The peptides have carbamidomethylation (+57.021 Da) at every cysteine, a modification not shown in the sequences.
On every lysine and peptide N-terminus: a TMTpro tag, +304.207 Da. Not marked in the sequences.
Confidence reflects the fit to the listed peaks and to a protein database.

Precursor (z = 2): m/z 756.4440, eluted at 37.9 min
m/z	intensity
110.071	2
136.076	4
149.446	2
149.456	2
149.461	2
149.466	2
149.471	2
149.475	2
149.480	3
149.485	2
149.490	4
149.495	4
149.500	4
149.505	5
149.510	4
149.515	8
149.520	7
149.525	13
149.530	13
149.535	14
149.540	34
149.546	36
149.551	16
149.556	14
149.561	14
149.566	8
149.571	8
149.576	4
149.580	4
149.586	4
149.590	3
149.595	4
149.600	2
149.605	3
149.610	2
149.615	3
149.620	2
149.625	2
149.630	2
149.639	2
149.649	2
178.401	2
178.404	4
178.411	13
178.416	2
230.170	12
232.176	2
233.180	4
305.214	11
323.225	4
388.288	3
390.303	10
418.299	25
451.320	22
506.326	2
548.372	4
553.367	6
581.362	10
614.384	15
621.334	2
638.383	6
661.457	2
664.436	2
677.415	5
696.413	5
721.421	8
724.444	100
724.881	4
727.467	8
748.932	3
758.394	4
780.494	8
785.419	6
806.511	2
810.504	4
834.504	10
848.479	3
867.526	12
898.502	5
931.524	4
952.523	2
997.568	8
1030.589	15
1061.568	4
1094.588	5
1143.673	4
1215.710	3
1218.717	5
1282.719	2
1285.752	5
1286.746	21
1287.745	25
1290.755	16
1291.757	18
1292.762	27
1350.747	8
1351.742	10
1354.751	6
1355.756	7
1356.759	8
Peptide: LYGM(ox)IYK
Estimated probability: 50%
Other contenders: LYGM(ox)LYK (50%)
Leucine and isoleucine cannot be told apart here.
Neutral mass: 1510.873 Da
Ion assignments, taking the likeliest candidate: 136.08 is imm Y, 305.21 is intact tag, 390.30 is a1, 418.30 is b1, 451.32 is y1, 553.37 is a2, 581.36 is b2, 614.38 is y2, 638.38 is b3, 721.42 is b4-CH4SO, 724.44 is prec-CH4SO^2, 727.47 is y3, 785.42 is b4, 810.50 is y4-CH4SO, 834.50 is b5-CH4SO, 867.53 is y5-CH4SO, 898.50 is b5, 931.52 is y5, 997.57 is b6-CH4SO, 1030.59 is y6-CH4SO, 1061.57 is b6, 1094.59 is y6

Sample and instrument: Origin (species): Homo sapiens. Recorded for this sample: strain: HCT116; material: cell lysate; extract: soluble fraction after 48-58 °C heat gradient; multiplexed treatments: water control, O-acetyl-ADP-ribose, ADP-ribose, nicotinamide, NAD, AMP (1 mM each). Proteins were proteolysed with trypsin. Instrument = Orbitrap Fusion Lumos; fragmentation = HCD.